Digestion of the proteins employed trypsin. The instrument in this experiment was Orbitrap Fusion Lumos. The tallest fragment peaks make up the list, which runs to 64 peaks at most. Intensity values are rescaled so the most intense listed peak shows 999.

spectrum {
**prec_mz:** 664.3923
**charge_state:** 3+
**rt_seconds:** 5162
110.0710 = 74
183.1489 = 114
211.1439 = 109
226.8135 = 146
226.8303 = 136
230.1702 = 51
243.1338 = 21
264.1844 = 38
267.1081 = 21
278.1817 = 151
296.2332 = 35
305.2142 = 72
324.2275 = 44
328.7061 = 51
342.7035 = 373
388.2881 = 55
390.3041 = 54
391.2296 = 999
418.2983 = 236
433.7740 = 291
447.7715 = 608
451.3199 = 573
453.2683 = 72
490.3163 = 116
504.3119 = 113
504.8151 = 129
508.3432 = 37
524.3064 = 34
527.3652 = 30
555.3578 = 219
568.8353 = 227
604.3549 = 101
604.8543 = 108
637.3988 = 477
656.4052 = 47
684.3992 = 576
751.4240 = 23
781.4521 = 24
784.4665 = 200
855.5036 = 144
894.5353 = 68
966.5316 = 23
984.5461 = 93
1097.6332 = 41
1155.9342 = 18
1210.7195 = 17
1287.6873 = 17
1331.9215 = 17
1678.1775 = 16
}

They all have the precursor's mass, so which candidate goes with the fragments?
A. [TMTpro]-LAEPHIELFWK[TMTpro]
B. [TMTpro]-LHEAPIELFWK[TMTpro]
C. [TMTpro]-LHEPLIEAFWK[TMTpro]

Choice C, [TMTpro]-LHEPLIEAFWK[TMTpro]. Count of matched b and y ions: 5 for A, 9 for B and 19 for C.

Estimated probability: 99%
Assigned peaks:
110.0710  Imm-H
183.1489  int PL-CO
211.1439  int PL
243.1338  int IE
267.1081  int HE
278.1817  b(2)^2
305.2142  cleaved tag
324.2275  int PLI
342.7035  b(3)^2
390.3041  a(1)
391.2296  b(4)^2
418.2983  b(1)
447.7715  b(5)^2
451.3199  y(1)
453.2683  int EPLI
504.3119  b(6)^2
504.8151  b(6)^2 M+1
524.3064  int PLIEA
527.3652  a(2)
555.3578  b(2)
568.8353  b(7)^2
604.3549  b(8)^2
604.8543  b(8)^2 M+1
637.3988  y(2)
656.4052  a(3)
684.3992  b(3)
781.4521  b(4)
784.4665  y(3)
855.5036  y(4)
894.5353  b(5)
966.5316  y(5)-H2O
984.5461  y(5)
1097.6332  y(6)
1210.7195  y(7)